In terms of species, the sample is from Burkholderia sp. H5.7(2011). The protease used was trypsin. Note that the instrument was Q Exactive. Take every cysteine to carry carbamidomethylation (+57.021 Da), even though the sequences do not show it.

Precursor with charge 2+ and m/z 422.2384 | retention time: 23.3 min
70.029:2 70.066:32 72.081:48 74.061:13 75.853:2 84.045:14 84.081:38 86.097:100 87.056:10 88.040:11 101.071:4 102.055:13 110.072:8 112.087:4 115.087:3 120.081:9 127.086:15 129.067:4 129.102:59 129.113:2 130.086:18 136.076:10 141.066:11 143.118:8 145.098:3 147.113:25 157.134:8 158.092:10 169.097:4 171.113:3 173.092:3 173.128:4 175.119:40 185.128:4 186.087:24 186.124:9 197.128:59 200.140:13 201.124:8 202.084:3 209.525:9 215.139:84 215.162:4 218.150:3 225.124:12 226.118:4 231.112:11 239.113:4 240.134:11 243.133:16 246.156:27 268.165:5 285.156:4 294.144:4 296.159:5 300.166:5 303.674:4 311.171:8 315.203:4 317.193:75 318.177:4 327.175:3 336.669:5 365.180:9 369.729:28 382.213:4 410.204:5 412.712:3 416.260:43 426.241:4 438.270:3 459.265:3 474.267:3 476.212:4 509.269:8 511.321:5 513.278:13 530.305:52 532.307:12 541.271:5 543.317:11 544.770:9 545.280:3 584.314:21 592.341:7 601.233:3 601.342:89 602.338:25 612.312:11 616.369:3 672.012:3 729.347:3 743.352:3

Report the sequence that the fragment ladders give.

Precursor: m/z 422.2384; charge: 2+; neutral mass: 842.462 Da.

Beginning at water plus a proton (19.018), read the y ions from the C-terminus:
y1 175.119: +156.101 = R
y2 246.156: +71.037 = A
y3 317.193: +71.037 = A
y4 416.260: +99.067 = V
y5 530.305: +114.045 = N
y6 601.342: +71.037 = A
From the final y ion to the whole peptide (MH+): 242.13 = a gap, perhaps E + L/I, or K + N

These singly charged ions give only part of the sequence: [242.13]ANVAAR.

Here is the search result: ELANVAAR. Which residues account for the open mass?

242.13 = EL (calculated 242.127)
The peptide's calculated mass is 842.461 Da.

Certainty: 0.99
Identified fragments: [(175.119, "y1"), (246.156, "y2"), (317.193, "y3"), (416.260, "y4"), (530.305, "y5"), (601.342, "y6"), (243.133, "b2"), (158.092, "y1-NH3"), (300.166, "y3-NH3"), (513.278, "y5-NH3"), (584.314, "y6-NH3"), (225.124, "b2-H2O"), (296.159, "b3-H2O"), (410.204, "b4-H2O"), (509.269, "b5-H2O"), (102.055, "a1"), (215.139, "a2"), (143.118, "VA-CO internal"), (157.134, "LA-CO internal"), (171.113, "VA internal"), (185.128, "LA internal"), (186.087, "AN internal"), (285.156, "ANV internal"), (72.081, "immonium V"), (84.045, "immonium E-H2O"), (86.097, "immonium L/I"), (87.056, "immonium N"), (112.087, "immonium R-NH3"), (129.113, "immonium R")]